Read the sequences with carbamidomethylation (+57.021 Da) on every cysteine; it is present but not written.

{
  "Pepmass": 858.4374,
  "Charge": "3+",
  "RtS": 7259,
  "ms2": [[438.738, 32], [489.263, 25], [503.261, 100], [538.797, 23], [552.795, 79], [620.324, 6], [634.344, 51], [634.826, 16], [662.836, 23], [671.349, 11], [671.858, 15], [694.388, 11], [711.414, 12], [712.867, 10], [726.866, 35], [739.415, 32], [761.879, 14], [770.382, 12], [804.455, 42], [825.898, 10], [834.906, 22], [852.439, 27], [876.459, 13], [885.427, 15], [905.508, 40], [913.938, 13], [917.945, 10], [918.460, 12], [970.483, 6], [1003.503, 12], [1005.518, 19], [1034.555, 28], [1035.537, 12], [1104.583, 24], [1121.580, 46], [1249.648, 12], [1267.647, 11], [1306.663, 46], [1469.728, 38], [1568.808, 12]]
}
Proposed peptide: [Gln->pyro-Glu]-QRTGLSIHEVYGQSETGISSATLR
Conf.: confident, 99%
Modifications: cyclisation to pyroglutamate on the N-terminus
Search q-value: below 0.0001
Organism: Mus musculus
Peak identities:
| m/z | ion |
|---|---|
| 438.738 | b8²⁺ |
| 503.261 | b9²⁺ |
| 552.795 | b10²⁺ |
| 662.836 | b12²⁺ |
| 711.414 | a7 |
| 726.866 | b13²⁺ |
| 739.415 | b7 |
| 761.879 | b14-NH3²⁺ |
| 770.382 | b14²⁺ |
| 804.455 | y8 |
| 825.898 | b15-H2O²⁺ |
| 834.906 | b15²⁺ |
| 852.439 | precursor-H2O³⁺ |
| 885.427 | b16²⁺ |
| 905.508 | y9 |
| 913.938 | b17²⁺ |
| 917.945 | y17²⁺ |
| 970.483 | b18²⁺ |
| 1005.518 | b9 |
| 1034.555 | y10 |
| 1104.583 | b10 |
| 1121.580 | y11 |
| 1249.648 | y12 |
| 1267.647 | b11 |
| 1306.663 | y13 |
| 1469.728 | y14 |
| 1568.808 | y15 |

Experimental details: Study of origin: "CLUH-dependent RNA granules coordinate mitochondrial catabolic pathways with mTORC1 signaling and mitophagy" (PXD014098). The sample was obtained from Mus musculus. Conditions of this sample: material: primary hepatocytes; genotype: liver-specific Cluh knockout. Digestion enzyme: trypsin. The mass spectrometer used was Q Exactive, with HCD as the fragmentation method.